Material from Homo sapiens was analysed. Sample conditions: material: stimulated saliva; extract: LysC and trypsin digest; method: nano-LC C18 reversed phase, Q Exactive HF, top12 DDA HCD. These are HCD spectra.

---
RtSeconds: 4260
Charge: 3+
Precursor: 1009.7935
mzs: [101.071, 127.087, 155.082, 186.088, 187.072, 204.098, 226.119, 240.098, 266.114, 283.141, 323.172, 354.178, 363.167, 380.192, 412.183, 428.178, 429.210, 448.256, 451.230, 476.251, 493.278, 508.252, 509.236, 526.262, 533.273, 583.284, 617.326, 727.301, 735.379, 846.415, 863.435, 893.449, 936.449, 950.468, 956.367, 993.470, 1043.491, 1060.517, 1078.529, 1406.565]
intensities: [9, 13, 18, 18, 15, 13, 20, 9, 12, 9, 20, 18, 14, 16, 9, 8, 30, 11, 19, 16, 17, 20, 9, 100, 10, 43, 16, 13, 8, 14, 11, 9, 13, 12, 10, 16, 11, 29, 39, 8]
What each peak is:
101.071 a1
127.087 internal-GP-28
155.082 internal-GP
186.088 b2
187.072 y2-17
204.098 y2
226.119 internal-QP
266.114 b3-17
283.141 b3
323.172 internal-PPQ
354.178 internal-PQQ
363.167 b4-17
380.192 b4
412.183 y4-17
428.178 internal-PSAGD
429.210 y4
451.230 internal-PPQQ
476.251 b5-17
493.278 b5
508.252 internal-PQQGP
509.236 y5-17
526.262 y5
533.273 b6-17
583.284 y6
735.379 b8
846.415 b9-17
863.435 b9
936.449 y9
950.468 b10
993.470 y10
1060.517 b11-18
1078.529 b11
Proposed peptide: QGPPLGGQQSQPSAGDGNQDDGPQQGPPQQG 90%
Modifications: none | Formula: C122H187N41O50 | Calculated mass: 3026.3350 Da | Matched intensity: 88% | Bond coverage: 14 of 30 | Precursor neutral mass: 3026.359 Da | Residues the ladder does not order: Q1-G2, G6-Q8, P12-D21, P23-Q25, P28-Q29, Q30-G31